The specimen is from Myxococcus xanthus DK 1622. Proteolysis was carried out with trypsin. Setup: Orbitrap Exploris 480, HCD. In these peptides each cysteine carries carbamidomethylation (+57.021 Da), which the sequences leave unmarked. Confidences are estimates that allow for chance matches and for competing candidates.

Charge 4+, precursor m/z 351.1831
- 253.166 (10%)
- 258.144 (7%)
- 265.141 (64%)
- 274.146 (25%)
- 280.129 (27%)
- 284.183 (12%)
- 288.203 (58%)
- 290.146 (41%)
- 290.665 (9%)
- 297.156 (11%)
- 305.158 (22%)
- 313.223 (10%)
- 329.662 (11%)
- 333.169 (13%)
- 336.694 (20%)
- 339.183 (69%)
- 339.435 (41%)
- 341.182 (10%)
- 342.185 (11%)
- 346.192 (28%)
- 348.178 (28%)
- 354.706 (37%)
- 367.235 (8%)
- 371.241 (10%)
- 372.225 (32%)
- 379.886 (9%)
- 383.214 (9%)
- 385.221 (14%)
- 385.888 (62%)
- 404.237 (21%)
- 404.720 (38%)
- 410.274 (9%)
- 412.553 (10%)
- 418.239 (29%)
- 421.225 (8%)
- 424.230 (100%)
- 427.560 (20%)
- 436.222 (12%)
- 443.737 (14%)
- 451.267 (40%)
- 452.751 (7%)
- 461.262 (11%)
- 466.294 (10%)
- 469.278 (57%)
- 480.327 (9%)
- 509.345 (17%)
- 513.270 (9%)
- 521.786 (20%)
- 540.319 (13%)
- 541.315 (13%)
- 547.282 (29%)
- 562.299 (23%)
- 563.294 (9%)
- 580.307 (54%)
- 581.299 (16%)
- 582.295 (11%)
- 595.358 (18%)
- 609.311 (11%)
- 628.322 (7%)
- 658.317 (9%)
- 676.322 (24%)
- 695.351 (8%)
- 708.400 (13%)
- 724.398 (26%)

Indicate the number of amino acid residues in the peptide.
The peptide has 11 residues.

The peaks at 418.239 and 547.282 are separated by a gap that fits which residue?
Delta = 129.043; match: glutamate (E) (residue mass 129.043).

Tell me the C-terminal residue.
Arginine (R)

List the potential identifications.
1. MDIRPIEEKDR, firm

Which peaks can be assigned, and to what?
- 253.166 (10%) none
- 258.144 (7%) none
- 265.141 (64%) y4-H2O^2
- 274.146 (25%) y4^2
- 280.129 (27%) none
- 284.183 (12%) none
- 288.203 (58%) none
- 290.146 (41%) y2
- 290.665 (9%) none
- 297.156 (11%) none
- 305.158 (22%) none
- 313.223 (10%) none
- 329.662 (11%) y5-H2O^2
- 333.169 (13%) none
- 336.694 (20%) none
- 339.183 (69%) none
- 339.435 (41%) none
- 341.182 (10%) none
- 342.185 (11%) none
- 346.192 (28%) none
- 348.178 (28%) none
- 354.706 (37%) none
- 367.235 (8%) none
- 371.241 (10%) none
- 372.225 (32%) none
- 379.886 (9%) none
- 383.214 (9%) none
- 385.221 (14%) int(DIR)
- 385.888 (62%) y9^3
- 404.237 (21%) none
- 404.720 (38%) none
- 410.274 (9%) none
- 412.553 (10%) none
- 418.239 (29%) y3
- 421.225 (8%) none
- 424.230 (100%) y10^3
- 427.560 (20%) none
- 436.222 (12%) none
- 443.737 (14%) y7^2
- 451.267 (40%) none
- 452.751 (7%) none
- 461.262 (11%) none
- 466.294 (10%) none
- 469.278 (57%) none
- 480.327 (9%) int(IRPI)
- 509.345 (17%) none
- 513.270 (9%) y8-NH3^2
- 521.786 (20%) y8^2
- 540.319 (13%) none
- 541.315 (13%) none
- 547.282 (29%) y4
- 562.299 (23%) none
- 563.294 (9%) none
- 580.307 (54%) none
- 581.299 (16%) none
- 582.295 (11%) none
- 595.358 (18%) none
- 609.311 (11%) none
- 628.322 (7%) none
- 658.317 (9%) y5-H2O
- 676.322 (24%) y5
- 695.351 (8%) none
- 708.400 (13%) none
- 724.398 (26%) none

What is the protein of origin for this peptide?
Acetyltransferase (MXAN_5952, Q1CZT4), residues 1 to 11.

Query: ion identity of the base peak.
m/z 424.230 is identified as y10^3, representing the last 10 residues (DIRPIEEKDR), charge 3+.

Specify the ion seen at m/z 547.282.
That peak, m/z 547.282, is y4: the last 4 residues (EKDR), charge 1+.